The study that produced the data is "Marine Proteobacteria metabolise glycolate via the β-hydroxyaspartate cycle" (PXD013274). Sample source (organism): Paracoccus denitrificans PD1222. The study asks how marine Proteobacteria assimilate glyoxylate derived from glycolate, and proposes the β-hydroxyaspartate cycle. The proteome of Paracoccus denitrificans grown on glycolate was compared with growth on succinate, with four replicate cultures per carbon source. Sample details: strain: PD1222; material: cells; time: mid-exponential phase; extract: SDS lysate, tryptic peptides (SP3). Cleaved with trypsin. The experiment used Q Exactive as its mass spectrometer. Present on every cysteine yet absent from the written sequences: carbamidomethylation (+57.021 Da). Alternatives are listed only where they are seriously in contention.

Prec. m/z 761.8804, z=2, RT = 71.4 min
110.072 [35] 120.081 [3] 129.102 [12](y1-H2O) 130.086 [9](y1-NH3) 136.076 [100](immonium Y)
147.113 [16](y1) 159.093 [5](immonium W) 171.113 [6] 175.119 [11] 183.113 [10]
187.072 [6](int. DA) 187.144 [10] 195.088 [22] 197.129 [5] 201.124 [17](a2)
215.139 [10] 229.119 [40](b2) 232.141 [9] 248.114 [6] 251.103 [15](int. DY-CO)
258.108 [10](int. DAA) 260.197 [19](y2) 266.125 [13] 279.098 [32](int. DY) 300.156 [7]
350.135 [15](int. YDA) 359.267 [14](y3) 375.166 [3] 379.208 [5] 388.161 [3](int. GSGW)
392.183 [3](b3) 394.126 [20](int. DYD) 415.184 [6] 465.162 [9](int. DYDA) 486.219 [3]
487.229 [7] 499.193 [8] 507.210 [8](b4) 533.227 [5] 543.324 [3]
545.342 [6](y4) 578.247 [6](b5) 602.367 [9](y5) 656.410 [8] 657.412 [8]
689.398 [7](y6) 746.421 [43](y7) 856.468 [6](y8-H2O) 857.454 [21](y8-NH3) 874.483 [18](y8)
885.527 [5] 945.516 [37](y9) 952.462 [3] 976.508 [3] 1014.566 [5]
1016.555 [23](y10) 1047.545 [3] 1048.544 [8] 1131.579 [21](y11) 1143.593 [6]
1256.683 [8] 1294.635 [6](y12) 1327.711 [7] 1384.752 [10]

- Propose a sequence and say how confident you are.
  LDYDAAQGSGWVLK, very strong

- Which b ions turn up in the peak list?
  b2, b3, b4 and b5.

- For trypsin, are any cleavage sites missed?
  Count: 0.